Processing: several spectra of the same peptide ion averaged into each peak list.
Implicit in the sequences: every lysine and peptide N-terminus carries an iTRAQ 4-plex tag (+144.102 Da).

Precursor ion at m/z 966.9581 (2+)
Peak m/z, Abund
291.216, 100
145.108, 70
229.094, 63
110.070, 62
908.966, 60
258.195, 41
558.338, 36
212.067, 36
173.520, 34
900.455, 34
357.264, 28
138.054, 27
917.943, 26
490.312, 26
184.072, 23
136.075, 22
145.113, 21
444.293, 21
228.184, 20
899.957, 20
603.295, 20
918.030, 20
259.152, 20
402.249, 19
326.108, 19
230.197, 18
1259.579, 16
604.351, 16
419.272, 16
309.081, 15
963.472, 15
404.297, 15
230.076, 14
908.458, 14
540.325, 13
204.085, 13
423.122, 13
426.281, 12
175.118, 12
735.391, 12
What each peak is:
291.216: y1
145.108: cleaved tag
258.195: b1
558.338: b4
357.264: b2
490.312: y3
444.293: b3
402.249: y2-NH3
230.197: a1
604.351: y4
419.272: y2
963.472: y7
540.325: b4-H2O
426.281: b3-H2O
735.391: y5
First choice: IVSNS[+79.9663]SGTNNMNAQK
Confidence: uncertain
Also possible: IVSNSS[+79.9663]GTNNMNAQK, uncertain; IVSNSSGT[+79.9663]NNMNAQK, outside chance
The site of the modification is ambiguous.

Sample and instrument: The sample derives from Plasmodium falciparum. The spectra were recorded with HCD fragmentation.